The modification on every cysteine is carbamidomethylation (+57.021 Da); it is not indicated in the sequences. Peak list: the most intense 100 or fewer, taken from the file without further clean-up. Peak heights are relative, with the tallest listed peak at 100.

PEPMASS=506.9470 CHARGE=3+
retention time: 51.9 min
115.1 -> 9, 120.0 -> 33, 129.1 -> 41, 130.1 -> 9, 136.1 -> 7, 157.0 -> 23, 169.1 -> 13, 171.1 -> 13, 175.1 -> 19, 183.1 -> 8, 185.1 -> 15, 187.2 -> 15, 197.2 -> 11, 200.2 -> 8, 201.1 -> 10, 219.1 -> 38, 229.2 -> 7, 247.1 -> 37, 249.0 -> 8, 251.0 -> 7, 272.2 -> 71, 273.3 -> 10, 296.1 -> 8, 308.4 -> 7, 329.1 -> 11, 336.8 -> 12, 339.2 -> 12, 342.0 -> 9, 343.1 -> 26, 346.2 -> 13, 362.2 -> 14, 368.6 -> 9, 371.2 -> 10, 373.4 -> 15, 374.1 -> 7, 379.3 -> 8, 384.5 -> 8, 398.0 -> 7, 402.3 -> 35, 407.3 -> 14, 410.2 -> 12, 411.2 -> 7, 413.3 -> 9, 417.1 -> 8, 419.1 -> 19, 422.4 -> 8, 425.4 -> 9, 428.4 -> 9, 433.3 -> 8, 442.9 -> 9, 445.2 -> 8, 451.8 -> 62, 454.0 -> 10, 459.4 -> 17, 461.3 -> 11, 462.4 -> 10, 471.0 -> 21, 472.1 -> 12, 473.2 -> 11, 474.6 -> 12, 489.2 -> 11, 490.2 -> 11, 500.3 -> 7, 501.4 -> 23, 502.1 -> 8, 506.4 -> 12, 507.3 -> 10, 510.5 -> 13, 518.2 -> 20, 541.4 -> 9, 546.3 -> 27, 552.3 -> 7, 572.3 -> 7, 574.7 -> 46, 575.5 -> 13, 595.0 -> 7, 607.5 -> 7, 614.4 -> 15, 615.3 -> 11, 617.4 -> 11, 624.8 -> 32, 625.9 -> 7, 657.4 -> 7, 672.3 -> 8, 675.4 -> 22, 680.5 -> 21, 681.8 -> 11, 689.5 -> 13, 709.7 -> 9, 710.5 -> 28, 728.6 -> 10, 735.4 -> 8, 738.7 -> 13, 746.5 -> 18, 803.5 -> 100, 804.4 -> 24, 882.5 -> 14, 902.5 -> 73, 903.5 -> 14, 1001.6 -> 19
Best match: VGDVFVVGAESGKVR (0.99)
Modified residues: none | Calculated mass: 1517.8202 Da | Precursor mass error: -0.7 ppm | Explained intensity: 45% | Bond coverage: 12 of 14 | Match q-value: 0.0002 | Observed mass: 1517.819 Da
Fragment assignments: 120.0: immonium F, 129.1: a_2, 175.1: y_1, 272.2: b_3, 371.2: b_4, 402.3: y_3, 451.8: y_9++, 459.4: y_4, 500.3: b_5-H2O, 518.2: b_5, 546.3: y_5, 574.7: y_11++, 617.4: b_6, 624.8: y_12++, 657.4: y_6-H2O, 675.4: y_6, 681.8: y_13++, 710.5: y_14++, 803.5: y_8, 804.4: y_8 13C, 902.5: y_9, 903.5: y_9 13C, 1001.6: y_10

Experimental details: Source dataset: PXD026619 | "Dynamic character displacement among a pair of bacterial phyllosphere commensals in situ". Species listed for the study: Rhizobium sp. Leaf68 and Sphingomonas sp. Leaf257. The protease here was trypsin. Peptides were fragmented with HCD and the spectra were recorded on Orbitrap Fusion. Fragment m/z values are accurate only to about 0.5.